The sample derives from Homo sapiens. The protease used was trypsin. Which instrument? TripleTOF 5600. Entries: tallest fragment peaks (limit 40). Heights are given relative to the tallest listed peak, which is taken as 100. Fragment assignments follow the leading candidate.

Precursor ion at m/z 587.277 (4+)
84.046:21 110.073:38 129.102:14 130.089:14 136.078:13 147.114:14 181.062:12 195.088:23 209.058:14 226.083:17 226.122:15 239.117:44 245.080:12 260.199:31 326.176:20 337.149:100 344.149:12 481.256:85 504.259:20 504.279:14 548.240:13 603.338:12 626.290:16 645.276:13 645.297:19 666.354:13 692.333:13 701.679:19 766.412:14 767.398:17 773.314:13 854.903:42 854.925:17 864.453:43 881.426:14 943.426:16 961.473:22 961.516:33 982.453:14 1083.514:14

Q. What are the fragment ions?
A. 854.903 y(14)^2 | 110.073 imm(H) | 260.199 y(2) | 84.046 imm(E-H2O) | 504.259 y(4) | 326.176 internal PID | 701.679 y(18)^3 | 226.083 b(2)-H2O | 1083.514 y(9) | 766.412 y(6) | 130.089 y(1)-NH3 | 881.426 y(7) | 147.114 y(1) | 129.102 y(1)-H2O | 136.078 imm(Y) | 692.333 y(11)^2 | 344.149 internal VDE | 603.338 y(5)

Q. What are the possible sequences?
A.
1. ENGVTHPIDYHTTDYVDEIK [99%]

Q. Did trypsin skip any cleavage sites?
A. Zero.